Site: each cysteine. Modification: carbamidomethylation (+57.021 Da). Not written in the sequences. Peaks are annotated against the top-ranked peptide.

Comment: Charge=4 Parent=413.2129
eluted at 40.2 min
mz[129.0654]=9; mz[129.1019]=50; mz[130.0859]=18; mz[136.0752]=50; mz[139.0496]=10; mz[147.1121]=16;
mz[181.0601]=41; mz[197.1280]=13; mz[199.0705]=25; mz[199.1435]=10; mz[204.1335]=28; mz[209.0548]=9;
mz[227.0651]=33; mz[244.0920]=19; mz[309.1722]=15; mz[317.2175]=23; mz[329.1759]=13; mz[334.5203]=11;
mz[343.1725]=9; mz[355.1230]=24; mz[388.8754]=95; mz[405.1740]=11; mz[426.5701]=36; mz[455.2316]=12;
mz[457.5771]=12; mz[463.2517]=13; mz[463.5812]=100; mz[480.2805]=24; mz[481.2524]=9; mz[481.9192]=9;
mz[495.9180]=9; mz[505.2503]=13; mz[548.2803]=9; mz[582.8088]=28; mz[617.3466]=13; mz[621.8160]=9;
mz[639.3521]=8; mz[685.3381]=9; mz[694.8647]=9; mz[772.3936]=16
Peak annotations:
ion	m/z
y1	147.1121
y2	204.1335
y3	317.2175
y4	480.2805
y5^2	309.1722
y8^3	334.5203
y9^2	582.8088
y9^3	388.8754
y10^2	639.3521
y10^3	426.5701
y1-18	129.1019
y1-17	130.0859
y4-17	463.2517
y11-17^2	694.8647
b2-18	227.0651
b3-18	355.1230
int DQ	244.0920
int YRID	548.2803
imm. Y	136.0752
Likeliest peptide: EDQIYRIDHYLGK
Match confidence: 99%
Other candidates: none
Theoretical neutral mass: 1648.8209 Da
Mass error: +1.0 ppm
Cleavages seen: 8 of 12
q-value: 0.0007
Source protein: Glucose-6-phosphate 1-dehydrogenase (G6PD, P11413)
Taxon: Homo sapiens
Measured neutral mass: 1648.822 Da

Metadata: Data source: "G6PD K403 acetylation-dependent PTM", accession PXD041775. The sample originates from Homo sapiens. Sample conditions: strain: HEK293T; material: immunoprecipitated Flag-tagged G6PD (gel band); extract: anti-Flag immunoprecipitation, in-gel tryptic digest. The digest was prepared with trypsin. Fragmentation was carried out by HCD, with Q Exactive as the instrument.